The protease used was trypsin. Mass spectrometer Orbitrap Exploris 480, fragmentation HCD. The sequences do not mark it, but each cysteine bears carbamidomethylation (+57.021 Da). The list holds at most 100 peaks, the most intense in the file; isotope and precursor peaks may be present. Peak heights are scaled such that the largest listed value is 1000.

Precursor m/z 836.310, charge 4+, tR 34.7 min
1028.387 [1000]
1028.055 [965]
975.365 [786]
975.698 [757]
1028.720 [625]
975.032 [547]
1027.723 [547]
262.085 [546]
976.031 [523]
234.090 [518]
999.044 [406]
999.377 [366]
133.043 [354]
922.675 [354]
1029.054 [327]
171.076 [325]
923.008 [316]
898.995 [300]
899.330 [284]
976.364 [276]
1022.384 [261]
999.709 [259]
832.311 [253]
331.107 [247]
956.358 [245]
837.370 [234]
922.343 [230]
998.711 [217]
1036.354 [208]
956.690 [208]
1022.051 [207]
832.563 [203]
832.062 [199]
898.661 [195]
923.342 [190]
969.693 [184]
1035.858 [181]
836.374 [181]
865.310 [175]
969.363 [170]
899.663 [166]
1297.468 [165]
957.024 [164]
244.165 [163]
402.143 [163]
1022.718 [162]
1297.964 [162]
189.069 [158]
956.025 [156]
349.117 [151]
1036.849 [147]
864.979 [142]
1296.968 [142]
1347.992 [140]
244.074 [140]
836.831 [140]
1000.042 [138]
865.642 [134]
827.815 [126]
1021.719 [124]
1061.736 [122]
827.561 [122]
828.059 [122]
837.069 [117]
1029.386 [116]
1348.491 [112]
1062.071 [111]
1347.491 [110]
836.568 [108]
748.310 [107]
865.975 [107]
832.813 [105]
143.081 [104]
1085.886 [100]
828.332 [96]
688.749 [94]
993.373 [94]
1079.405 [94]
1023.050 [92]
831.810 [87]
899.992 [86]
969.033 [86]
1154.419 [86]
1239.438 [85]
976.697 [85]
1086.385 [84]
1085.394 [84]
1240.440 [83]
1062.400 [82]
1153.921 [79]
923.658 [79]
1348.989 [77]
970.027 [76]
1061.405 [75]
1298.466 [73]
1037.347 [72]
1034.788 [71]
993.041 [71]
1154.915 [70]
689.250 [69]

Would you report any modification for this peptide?
Modifications to report: none.

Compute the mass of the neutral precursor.
Take the m/z, subtract 1.00728, multiply what remains by 4, and you get 3341.211 Da.

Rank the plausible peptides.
{"CTSAGTATGGGDHVTCSCGEHCGCNPCSCPK": "99%"}

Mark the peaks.
133.043 is a1; 234.090 is a2; 244.074 is b2-H2O; 244.165 is y2; 262.085 is b2; 331.107 is b3-H2O; 349.117 is b3; 402.143 is b4-H2O; 688.749 is y11++; 689.250 is y11++ M+1; 748.310 is y6; 831.810 is prec-H2O++++; 832.062 is prec-NH3++++; 832.311 is prec-NH3++++ M+1; 832.563 is prec-NH3++++ M+2; 832.813 is prec-NH3++++ M+3; 864.979 is y23+++; 865.310 is y23+++ M+1; 865.642 is y23+++ M+2; 865.975 is y23+++ M+3; 898.661 is y24+++; 898.995 is y24+++ M+1; 899.330 is y24+++ M+2; 899.663 is y24+++ M+3; 922.343 is y25+++; 922.675 is y25+++ M+1; 923.008 is y25+++ M+2; 923.342 is y25+++ M+3; 956.025 is y26+++; 956.358 is y26+++ M+1; 956.690 is y26+++ M+2; 957.024 is y26+++ M+3; 975.032 is y27+++; 975.365 is y27+++ M+1; 975.698 is y27+++ M+2; 976.031 is y27+++ M+3; 998.711 is y28+++; 999.044 is y28+++ M+1; 999.377 is y28+++ M+2; 999.709 is y28+++ M+3; 1027.723 is y29+++; 1028.055 is y29+++ M+1; 1028.387 is y29+++ M+2; 1028.720 is y29+++ M+3; 1035.858 is y17++; 1036.354 is y17++ M+1; 1036.849 is y17++ M+2; 1037.347 is y17++ M+3; 1061.405 is y30+++; 1061.736 is y30+++ M+1; 1062.071 is y30+++ M+2; 1062.400 is y30+++ M+3; 1079.405 is y9; 1085.394 is y18++; 1153.921 is y19++; 1154.419 is y19++ M+1; 1154.915 is y19++ M+2; 1239.438 is y10; 1240.440 is y10 M+1; 1296.968 is y23++; 1297.468 is y23++ M+1; 1297.964 is y23++ M+2; 1298.466 is y23++ M+3; 1347.491 is y24++; 1347.992 is y24++ M+1; 1348.491 is y24++ M+2; 1348.989 is y24++ M+3

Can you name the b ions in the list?
b2 and b3.